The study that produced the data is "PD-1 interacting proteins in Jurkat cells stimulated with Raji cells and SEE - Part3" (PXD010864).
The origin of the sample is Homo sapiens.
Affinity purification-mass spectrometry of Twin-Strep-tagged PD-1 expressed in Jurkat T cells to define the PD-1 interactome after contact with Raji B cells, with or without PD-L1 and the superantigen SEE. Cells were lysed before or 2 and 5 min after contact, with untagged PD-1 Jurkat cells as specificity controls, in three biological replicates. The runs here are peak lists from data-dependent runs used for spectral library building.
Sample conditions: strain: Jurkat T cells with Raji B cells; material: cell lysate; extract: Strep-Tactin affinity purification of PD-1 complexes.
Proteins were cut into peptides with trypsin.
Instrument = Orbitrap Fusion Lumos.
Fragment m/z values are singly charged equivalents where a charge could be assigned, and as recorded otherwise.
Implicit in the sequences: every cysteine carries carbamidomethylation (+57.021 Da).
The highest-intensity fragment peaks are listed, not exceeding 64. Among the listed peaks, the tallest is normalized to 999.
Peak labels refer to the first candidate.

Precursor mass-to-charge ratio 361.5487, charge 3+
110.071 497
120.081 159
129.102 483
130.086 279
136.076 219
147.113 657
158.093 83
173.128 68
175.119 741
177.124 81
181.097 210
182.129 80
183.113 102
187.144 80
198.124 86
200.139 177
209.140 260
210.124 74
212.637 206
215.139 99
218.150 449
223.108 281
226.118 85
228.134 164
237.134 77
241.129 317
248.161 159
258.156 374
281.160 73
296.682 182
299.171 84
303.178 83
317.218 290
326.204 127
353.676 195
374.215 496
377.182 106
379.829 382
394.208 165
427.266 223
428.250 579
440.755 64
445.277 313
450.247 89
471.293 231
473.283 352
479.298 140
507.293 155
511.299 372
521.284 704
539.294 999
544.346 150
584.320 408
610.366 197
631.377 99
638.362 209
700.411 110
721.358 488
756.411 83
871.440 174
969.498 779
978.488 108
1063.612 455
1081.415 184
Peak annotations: 539.294: b5; 521.284: b5-18; 147.113: y1; 428.250: y4-17; 129.102: y1-18; 218.150: y2; 258.156: b2; 511.299: a5; 241.129: b2-17; 445.277: y4; 317.218: y3; 130.086: y1-17; 427.266: y4-18; 638.362: b6; 610.366: a6; 200.139: y2-18; 544.346: y5; 631.377: y6; 299.171: internal QVA
Likeliest peptide: TRPPSVQVAK, near certain
Mods: none
Elemental formula: C47H83N15O14
Explained intensity: 42%
Cleavages seen: 7 of 9
Protein: HLA class II histocompatibility antigen, DM beta chain (HLA-DMB, P28068)
Position in protein: 112-121
Neutral mass: 1081.624 Da
Residues whose order the peaks leave open: T1-R2